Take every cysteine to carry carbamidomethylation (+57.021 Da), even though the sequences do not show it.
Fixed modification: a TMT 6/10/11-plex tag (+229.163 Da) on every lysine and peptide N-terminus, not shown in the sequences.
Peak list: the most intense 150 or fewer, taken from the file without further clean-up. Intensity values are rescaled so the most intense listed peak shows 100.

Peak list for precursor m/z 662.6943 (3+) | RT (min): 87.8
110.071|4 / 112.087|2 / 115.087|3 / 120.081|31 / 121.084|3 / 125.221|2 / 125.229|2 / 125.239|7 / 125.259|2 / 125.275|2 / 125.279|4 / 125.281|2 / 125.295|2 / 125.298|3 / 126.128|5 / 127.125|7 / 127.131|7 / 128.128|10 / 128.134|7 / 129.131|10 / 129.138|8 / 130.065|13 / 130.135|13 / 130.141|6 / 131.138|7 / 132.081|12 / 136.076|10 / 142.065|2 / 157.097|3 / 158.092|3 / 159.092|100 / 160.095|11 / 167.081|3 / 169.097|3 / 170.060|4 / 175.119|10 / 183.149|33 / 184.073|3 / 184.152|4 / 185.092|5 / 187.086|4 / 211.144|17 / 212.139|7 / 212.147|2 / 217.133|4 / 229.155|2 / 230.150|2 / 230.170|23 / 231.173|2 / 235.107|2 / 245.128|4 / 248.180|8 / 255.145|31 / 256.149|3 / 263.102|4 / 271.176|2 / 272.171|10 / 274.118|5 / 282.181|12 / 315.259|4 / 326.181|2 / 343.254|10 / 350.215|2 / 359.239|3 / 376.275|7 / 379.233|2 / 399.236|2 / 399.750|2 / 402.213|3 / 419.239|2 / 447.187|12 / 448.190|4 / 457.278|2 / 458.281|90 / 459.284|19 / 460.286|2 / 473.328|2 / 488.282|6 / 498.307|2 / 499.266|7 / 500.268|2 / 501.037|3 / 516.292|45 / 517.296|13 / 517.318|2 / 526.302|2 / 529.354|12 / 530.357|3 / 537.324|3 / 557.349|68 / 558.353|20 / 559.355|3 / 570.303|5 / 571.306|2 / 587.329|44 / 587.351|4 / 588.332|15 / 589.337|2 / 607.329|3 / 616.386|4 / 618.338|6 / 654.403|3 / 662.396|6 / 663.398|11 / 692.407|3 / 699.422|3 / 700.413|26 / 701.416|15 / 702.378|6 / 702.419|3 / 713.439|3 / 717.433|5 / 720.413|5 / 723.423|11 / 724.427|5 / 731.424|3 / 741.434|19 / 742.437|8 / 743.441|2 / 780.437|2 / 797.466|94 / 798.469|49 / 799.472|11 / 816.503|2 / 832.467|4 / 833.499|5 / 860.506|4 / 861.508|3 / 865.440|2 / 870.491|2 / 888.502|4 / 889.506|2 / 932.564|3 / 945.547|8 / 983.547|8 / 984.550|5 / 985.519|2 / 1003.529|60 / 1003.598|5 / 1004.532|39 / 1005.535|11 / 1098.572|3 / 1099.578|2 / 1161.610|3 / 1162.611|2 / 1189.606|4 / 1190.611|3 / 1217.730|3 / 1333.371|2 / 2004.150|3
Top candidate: LDVPSFDWPIAPFPR, 0.99
Modifications: only the fixed ones | Formula: C94[13C]4H141N20[15N]O23 | Calculated monoisotopic mass: 1985.0614 Da | Bonds covered: 14 of 14 | Measured neutral mass: 1985.061 Da | Stretches of unproven order: none
Annotated peaks:
imm(R-NH3) 112.09
imm(F) 120.08
imm(F) iso1 121.08
reporter 126.13
reporter 127.13
reporter 127.13
reporter 128.13
reporter 128.13
reporter 129.13
reporter 129.14
reporter 130.14
reporter 130.14
reporter 131.14
internal PS-CO 157.10
y1-NH3 158.09
imm(W) 159.09
imm(W) iso1 160.10
internal PS-H2O 167.08
internal AP 169.10
y1 175.12
internal PI-CO 183.15
internal PI-CO iso1 184.15
internal PS 185.09
internal PI 211.14
internal PI iso1 212.15
internal PF-CO 217.13
whole tag 230.17
whole tag iso1 231.17
internal SF 235.11
internal PF 245.13
y2-NH3 255.15
y2-NH3 iso1 256.15
internal FD 263.10
y2 272.17
internal PIA 282.18
a1 315.26
b1 343.25
internal PIAP 379.23
y7^2 399.24
y3-NH3 402.21
y3 419.24
internal PSFD 447.19
internal PSFD iso1 448.19
b2 458.28
b2 iso1 459.28
b2 iso2 460.29
y4-NH3 499.27
y4-NH3 iso1 500.27
y4 516.29
y4 iso1 517.30
internal PIAPF 526.30
a3 529.35
a3 iso1 530.36
b3 557.35
b3 iso1 558.35
b3 iso2 559.36
y5-NH3 570.30
y5-NH3 iso1 571.31
y5 587.33
y5 iso1 588.33
y5 iso2 589.34
b4 654.40
y6 700.41
y6 iso1 701.42
y6 iso2 702.42
a5 713.44
b5-H2O 723.42
b5-H2O iso1 724.43
b5 741.43
b5 iso1 742.44
b5 iso2 743.44
y7-NH3 780.44
y7 797.47
y7 iso1 798.47
y7 iso2 799.47
a6 860.51
a6 iso1 861.51
b6-H2O 870.49
b6 888.50
b6 iso1 889.51
y8 983.55
y8 iso1 984.55
b7-H2O 985.52
b7 1003.53
b7 iso1 1004.53
b7 iso2 1005.54
y9 1098.57
y9 iso1 1099.58
a8 1161.61
a8 iso1 1162.61
b8 1189.61
b8 iso1 1190.61

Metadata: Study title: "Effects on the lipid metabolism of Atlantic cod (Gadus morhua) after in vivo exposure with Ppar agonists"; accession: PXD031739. The sample originates from Gadus morhua. Sample conditions: material: liver. Proteins were proteolysed with trypsin. Acquired on Q Exactive with HCD.